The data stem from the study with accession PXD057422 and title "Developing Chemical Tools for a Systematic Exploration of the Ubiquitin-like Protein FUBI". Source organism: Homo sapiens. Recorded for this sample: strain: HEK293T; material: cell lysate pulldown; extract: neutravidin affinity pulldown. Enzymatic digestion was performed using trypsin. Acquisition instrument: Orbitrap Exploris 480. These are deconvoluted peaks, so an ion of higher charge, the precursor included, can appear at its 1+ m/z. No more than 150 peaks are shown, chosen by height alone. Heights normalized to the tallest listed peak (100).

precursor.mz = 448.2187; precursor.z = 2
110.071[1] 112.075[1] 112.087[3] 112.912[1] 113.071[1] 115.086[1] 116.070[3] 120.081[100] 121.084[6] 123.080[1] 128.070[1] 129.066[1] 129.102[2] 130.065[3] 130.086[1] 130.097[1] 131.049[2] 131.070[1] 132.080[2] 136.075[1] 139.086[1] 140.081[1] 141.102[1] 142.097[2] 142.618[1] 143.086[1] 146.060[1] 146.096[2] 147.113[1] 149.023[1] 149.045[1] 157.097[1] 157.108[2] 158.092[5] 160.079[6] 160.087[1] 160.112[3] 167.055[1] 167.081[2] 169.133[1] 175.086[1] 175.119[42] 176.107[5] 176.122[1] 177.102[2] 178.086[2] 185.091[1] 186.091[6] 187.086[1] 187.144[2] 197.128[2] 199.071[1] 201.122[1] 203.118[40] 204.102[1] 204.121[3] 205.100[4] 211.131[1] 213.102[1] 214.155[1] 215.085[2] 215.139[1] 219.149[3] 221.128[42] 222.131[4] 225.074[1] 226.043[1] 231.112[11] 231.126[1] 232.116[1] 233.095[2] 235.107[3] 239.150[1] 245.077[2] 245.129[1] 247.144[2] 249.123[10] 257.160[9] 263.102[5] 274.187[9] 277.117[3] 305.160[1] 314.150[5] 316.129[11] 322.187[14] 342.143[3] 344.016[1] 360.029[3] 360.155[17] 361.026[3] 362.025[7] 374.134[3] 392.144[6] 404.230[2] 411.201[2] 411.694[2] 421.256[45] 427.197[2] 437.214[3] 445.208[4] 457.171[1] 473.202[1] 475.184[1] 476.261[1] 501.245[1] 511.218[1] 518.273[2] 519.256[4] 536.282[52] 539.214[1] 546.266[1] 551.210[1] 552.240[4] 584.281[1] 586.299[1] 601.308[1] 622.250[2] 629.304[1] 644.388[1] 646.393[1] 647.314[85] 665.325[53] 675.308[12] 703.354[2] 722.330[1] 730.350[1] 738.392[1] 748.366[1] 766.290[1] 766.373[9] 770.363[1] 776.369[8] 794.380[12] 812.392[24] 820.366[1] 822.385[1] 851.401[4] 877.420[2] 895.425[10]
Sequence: T[-18.0106]FEDFVR
Confidence: 0.45
Other candidates: TFE[-18.0106]DFVR, probability 0.45
Too few site-determining ions to place the modification firmly.
Species: Homo sapiens
Peak labels (best match):
112.087	Imm-R-NH3
120.081	Imm-F
121.084	Imm-F 13C
157.108	y1-H2O
158.092	y1-NH3
175.119	y1
176.122	y1 13C
203.118	a2
204.121	a2 13C
213.102	b2-H2O
219.149	FV-CO internal
231.112	b2
232.116	b2 13C
235.107	DF-CO internal
245.077	ED internal
247.144	FV internal
249.123	FE-CO internal
257.160	y2-NH3
263.102	DF internal
274.187	y2
277.117	FE internal
342.143	b3-H2O
360.155	b3
374.134	FED-H2O internal
392.144	FED internal
404.230	y3-NH3
421.256	y3
457.171	b4-H2O
475.184	b4
518.273	y4-H2O
519.256	y4-NH3
536.282	y4
539.214	FEDF internal
622.250	b5
647.314	y5-H2O
665.325	y5
794.380	y6-H2O
812.392	y6
895.425	precursor